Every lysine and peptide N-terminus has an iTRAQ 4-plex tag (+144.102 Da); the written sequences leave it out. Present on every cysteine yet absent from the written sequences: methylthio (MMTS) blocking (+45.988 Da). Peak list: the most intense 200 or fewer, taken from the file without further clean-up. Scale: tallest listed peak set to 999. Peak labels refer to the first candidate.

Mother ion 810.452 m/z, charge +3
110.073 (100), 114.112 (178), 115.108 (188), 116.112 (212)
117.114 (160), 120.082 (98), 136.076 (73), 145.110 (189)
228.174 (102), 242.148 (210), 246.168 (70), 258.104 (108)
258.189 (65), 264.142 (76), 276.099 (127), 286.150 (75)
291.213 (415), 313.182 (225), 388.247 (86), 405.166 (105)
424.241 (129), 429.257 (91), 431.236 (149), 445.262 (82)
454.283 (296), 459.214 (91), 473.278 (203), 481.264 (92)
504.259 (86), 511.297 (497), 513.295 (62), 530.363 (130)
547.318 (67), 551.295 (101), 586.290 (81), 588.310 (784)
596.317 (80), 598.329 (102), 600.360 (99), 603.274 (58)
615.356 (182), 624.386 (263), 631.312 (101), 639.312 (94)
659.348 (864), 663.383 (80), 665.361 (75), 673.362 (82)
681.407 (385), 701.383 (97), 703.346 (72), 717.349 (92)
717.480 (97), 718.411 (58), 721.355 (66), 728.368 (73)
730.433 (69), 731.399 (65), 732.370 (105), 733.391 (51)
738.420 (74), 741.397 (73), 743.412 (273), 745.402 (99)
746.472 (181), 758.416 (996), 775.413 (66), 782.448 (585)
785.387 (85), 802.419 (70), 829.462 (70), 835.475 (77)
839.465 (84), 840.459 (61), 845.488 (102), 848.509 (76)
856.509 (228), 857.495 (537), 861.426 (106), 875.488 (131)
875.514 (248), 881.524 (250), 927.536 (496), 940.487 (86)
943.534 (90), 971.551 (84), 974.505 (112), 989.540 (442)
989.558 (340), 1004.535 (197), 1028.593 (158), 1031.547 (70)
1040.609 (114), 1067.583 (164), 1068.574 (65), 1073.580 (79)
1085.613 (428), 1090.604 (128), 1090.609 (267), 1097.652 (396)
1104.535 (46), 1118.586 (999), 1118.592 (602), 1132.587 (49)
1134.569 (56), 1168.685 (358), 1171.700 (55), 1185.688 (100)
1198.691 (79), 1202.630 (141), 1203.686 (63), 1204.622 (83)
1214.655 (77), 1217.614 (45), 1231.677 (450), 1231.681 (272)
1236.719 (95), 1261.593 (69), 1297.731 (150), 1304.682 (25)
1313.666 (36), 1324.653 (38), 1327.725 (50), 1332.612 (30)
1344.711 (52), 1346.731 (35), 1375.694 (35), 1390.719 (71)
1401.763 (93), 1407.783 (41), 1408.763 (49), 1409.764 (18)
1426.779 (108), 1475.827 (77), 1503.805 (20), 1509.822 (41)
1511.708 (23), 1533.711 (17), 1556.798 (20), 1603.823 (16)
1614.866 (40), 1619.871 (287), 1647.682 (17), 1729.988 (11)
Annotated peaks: 291.213 y1 +K, 454.283 y2 +Y, 511.297 y3 +G, 624.386 y4 +L, 681.407 y5 +G, 782.448 y6 +T, 881.524 y7 +V, 1028.593 y8 +F, 1085.613 y9 +G, 1198.691 y10 +I, 258.189 b1 +I, 746.472 b4 +KSE, 875.514 b5 +E, 989.558 b6 +N, 1118.592 b7 +E, 1231.677 b8 +L, 1401.763 b10 +IG, 701.383 b10^2, 1067.583 y9-18, 857.495 b5-18, 429.257 b5-18^2, 971.551 b6-18, 551.295 b7-17^2, 1214.655 b8-17, 1327.725 b9-17, 1090.604 a7, 1203.686 a8, 120.082 immonium F, 136.076 immonium Y, 145.110 cleaved tag, 114.112 tag reporter, 115.108 tag reporter, 116.112 tag reporter, 117.114 tag reporter
Assignment: IKSEENELIGFVTGLGYK (prob. 99%)
Matched intensity: 35%
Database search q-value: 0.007
Protein's organism: Acidithiobacillus ferrooxidans
Neutral mass: 2428.334 Da

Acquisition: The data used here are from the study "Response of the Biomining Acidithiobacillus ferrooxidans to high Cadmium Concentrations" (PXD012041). The sample was prepared from Acidithiobacillus ferrooxidans ATCC 53993. Conditions of this sample: strain: ATCC 53993; material: cells; itraq mix: control (114), adapted to 100 mM CdSO4 (115), 60 min shock in 75 mM CdSO4 (116). Digestion protease: trypsin. Acquisition instrument: TripleTOF 5600.